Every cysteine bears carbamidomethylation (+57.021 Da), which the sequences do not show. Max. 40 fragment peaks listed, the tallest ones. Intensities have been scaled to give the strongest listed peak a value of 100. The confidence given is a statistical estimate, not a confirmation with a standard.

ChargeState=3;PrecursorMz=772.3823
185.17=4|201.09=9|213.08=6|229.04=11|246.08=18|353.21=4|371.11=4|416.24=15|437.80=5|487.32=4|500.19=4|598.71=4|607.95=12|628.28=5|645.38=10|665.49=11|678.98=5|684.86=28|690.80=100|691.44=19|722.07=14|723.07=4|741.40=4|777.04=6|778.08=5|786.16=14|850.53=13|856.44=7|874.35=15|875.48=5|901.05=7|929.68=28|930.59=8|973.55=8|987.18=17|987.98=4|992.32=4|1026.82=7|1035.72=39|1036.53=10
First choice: MNPDGTEQIDLQVTQTKGPSR, probability 0.99
Modified residues: none; Formula: C95H159N29O36S; Calculated mass: 2314.1223 Da; Bond coverage: 12 of 20; From protein: Membrane protein (SB4_16120, A0A147IM42); Location: 395-415; Observed mass: 2314.125 Da; Order taken from the database: M1-N2, D10-Q12, T14-Q15, T16-K17, G18-R21
Fragment matches:
229.04,b2-NH3
246.08,b2
416.24,y4
607.95,b11++ or y11++
628.28,y6-NH3
645.38,y6
665.49,y12++
690.80,y19+++
722.07,y13++
777.04,y14-H2O++
786.16,y14++
850.53,y15++
874.35,y8
875.48,y8 iso1
901.05,y16++
929.68,y17++
973.55,y9
987.18,y18++
1035.72,y19++

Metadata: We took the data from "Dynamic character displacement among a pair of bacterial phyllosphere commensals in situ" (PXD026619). Species listed for the study: Rhizobium sp. Leaf68 and Sphingomonas sp. Leaf257. Enzymatic digestion was performed using trypsin. Acquired on Orbitrap Fusion with HCD. The fragment scans are low resolution (about ±0.5 m/z).